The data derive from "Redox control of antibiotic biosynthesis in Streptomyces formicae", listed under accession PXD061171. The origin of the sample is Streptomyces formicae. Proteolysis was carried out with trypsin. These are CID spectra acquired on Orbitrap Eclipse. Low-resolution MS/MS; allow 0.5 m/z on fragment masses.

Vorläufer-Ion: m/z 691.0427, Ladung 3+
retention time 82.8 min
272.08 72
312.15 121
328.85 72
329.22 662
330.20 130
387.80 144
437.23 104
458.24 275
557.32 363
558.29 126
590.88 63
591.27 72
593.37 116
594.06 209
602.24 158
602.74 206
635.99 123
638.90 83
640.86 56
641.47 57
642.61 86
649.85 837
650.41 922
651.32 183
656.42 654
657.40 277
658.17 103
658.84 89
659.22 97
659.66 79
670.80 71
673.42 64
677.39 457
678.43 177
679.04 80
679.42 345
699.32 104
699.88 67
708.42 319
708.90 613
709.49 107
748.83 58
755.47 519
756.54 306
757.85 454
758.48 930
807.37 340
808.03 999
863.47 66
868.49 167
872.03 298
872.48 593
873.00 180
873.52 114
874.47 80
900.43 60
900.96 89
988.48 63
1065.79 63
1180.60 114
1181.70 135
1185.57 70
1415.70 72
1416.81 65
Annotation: 272.08 = y2 | 312.15 = y3-17 | 328.85 = y6^2 | 329.22 = y3 | 387.80 = b4^2 | 437.23 = b5^2 | 458.24 = y4 | 557.32 = y5 | 558.29 = y5+i | 590.88 = y12-18^2 | 593.37 = b9-18^2 | 602.74 = b9^2 | 649.85 = y13^2 or b10-18^2 | 656.42 = y6 | 657.40 = y6+i | 658.84 = b10^2 | 677.39 = b3 | 678.43 = b3+i | 699.32 = b11-18^2 | 708.42 = b11^2 | 748.83 = b12-18^2 | 755.47 = y7 | 756.54 = y7+i | 757.85 = b12^2 | 807.37 = b13^2 | 868.49 = y8 | 872.03 = b14^2 | 900.96 = b15^2 | 988.48 = b6 | 1185.57 = b9-18 | 1415.70 = b11 | 1416.81 = b11+i
Top candidate: (tmtpro)-GWEPVDGGTLVVVEGPR, probability 99%
Modified residues: a TMTpro tag on the N-terminus
Error: -0.4 ppm
Share of listed intensity explained: 52%
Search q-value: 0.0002
Source protein: Purine nucleoside phosphorylase (KY5_3389, A0A291QA84)
Organism: Streptomyces formicae
Residues the ladder does not order: G1-E3, G7-T9, P16-R17